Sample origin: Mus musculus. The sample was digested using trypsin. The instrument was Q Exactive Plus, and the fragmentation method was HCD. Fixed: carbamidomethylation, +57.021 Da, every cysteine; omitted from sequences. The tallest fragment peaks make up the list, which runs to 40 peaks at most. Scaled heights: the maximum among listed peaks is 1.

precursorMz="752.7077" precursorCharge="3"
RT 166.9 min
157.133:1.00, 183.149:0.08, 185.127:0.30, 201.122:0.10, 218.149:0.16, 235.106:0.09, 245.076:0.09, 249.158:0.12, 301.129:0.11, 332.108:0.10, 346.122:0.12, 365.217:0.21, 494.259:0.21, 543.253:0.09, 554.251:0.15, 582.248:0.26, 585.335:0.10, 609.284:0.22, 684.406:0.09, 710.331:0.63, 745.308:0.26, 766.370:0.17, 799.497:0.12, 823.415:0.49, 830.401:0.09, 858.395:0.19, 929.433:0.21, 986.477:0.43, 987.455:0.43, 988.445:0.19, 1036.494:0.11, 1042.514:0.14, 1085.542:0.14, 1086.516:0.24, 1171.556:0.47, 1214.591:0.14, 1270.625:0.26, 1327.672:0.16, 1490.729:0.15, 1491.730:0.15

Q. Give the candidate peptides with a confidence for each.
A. AISDELHYLEVYLTDEFAK
How sure: 99%
Lower-ranked matches: none

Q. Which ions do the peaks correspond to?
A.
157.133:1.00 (a2), 183.149:0.08 (?), 185.127:0.30 (b2), 201.122:0.10 (y2-NH3), 218.149:0.16 (y2), 235.106:0.09 (?), 245.076:0.09 (internal DE), 249.158:0.12 (?), 301.129:0.11 (internal HY), 332.108:0.10 (internal SDE), 346.122:0.12 (internal TDE), 365.217:0.21 (y3), 494.259:0.21 (y4), 543.253:0.09 (internal ELHY), 554.251:0.15 (?), 582.248:0.26 (?), 585.335:0.10 (?), 609.284:0.22 (y5), 684.406:0.09 (?), 710.331:0.63 (y6), 745.308:0.26 (?), 766.370:0.17 (b7), 799.497:0.12 (?), 823.415:0.49 (y7), 830.401:0.09 (?), 858.395:0.19 (?), 929.433:0.21 (b8), 986.477:0.43 (y8), 987.455:0.43 (?), 988.445:0.19 (?), 1036.494:0.11 (y17(2+)), 1042.514:0.14 (b9), 1085.542:0.14 (y9), 1086.516:0.24 (?), 1171.556:0.47 (b10), 1214.591:0.14 (y10), 1270.625:0.26 (b11), 1327.672:0.16 (y11), 1490.729:0.15 (y12), 1491.730:0.15 (y12+i)

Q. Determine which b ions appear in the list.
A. b2, b7, b8, b9, b10 and b11.

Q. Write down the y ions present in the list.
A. y2, y3, y4, y5, y6, y7, y8, y9, y10, y11, y12 and y17.

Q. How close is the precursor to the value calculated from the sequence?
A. Expected m/z 752.7072; deviation +0.7 ppm.

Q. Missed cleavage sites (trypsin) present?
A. None present.